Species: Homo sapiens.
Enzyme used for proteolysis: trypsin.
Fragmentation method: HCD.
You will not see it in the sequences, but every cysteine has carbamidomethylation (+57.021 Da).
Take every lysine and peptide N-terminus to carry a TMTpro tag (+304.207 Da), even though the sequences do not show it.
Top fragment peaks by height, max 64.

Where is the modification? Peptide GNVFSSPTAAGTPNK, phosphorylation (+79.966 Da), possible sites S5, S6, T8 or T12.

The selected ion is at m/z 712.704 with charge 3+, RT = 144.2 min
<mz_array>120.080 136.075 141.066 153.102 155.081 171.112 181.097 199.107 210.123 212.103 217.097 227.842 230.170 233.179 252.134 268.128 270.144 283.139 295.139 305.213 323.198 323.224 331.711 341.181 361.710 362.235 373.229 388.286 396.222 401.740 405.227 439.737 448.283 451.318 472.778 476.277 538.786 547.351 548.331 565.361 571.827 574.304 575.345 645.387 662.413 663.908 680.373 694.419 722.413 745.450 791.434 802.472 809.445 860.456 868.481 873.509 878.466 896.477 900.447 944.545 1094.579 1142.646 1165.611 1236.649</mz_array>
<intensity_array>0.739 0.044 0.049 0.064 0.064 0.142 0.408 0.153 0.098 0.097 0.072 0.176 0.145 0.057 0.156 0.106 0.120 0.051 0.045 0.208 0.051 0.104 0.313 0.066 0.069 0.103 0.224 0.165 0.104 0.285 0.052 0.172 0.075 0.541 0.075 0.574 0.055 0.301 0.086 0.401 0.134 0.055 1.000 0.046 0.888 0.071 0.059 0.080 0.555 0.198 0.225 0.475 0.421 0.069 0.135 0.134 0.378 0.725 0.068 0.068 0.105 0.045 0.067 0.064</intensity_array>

The modification resides on T12; written in full, GNVFSSPTAAGT(+79.97)PNK. T12, not T8, is consistent with y5 at 900.447, b8 at 1094.579 and b9 at 1165.611. ion(s): b6 at 896.477, y5 at 900.447 and b8 at 1094.579 | fits: T12 | does not fit: S6. When tested against b5 at 809.445, b6 at 896.477 and b8 at 1094.579, the placement at T12 holds and the placement at S5 does not.

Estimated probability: 0.99
Peaks accounted for:
120.080  imm F
171.112  internal-PT-CO
181.097  internal-PT-H2O
199.107  internal-PT
212.103  internal-PN
252.134  internal-PTA-H2O
270.144  internal-PTA
305.213  tag ion
323.198  y3-NH3^2
331.711  y3^2
341.181  internal-PTAA
362.235  b1
373.229  y4-H3PO4^2
401.740  y5-H3PO4^2
448.283  a2
451.318  y1
472.778  y7-H3PO4^2
476.277  b2
547.351  a3
548.331  y2-NH3
565.361  y2
571.827  y9-H3PO4^2
575.345  b3
645.387  y3-NH3
662.413  y3
694.419  a4
722.413  b4
745.450  y4-H3PO4
791.434  b5-H2O
802.472  y5-H3PO4
809.445  b5
868.481  a6
873.509  y6-H3PO4
878.466  b6-H2O
896.477  b6
900.447  y5
944.545  y7-H3PO4
1094.579  b8
1142.646  y9-H3PO4
1165.611  b9
1236.649  b10